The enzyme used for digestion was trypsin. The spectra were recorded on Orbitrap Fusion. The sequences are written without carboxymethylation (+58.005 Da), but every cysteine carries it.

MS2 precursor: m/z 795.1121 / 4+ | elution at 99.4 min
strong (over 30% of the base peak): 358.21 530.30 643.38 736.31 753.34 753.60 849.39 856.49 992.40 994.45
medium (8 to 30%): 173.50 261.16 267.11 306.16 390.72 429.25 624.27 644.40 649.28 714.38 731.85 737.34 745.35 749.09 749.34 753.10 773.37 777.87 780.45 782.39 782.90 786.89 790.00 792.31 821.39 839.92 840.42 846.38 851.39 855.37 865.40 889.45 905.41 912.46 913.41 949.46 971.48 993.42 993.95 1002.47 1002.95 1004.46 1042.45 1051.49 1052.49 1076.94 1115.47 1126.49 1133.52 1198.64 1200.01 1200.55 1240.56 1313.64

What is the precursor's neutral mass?
Using (m/z − 1.00728) × 4, the mass is 3176.419 Da.

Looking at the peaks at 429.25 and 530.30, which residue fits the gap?
The spacing of 101.05 matches threonine (T), whose residue mass is 101.05.

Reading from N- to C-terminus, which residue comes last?
K = lysine.

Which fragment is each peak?
y2 +NK 261.16, y3 +P 358.21, y4 +A 429.25, y5 +T 530.30, y6 +I 643.38, y7 +H 780.45, y7++ 390.72, y11 1198.64, y12 +D 1313.64, y14++ +HL 782.39, y15++ +D 839.92, y16++ +V 889.45, y18++ +CY 1051.49, y25++++ 753.10, b3 +APH 306.16, b8 913.41, y25++++ M+1 753.34, y25++++ M+2 753.60, y14++ M+1 782.90

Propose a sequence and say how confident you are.
1) APHETYDVYCYVDHLDGDVFHITAPNK 0.99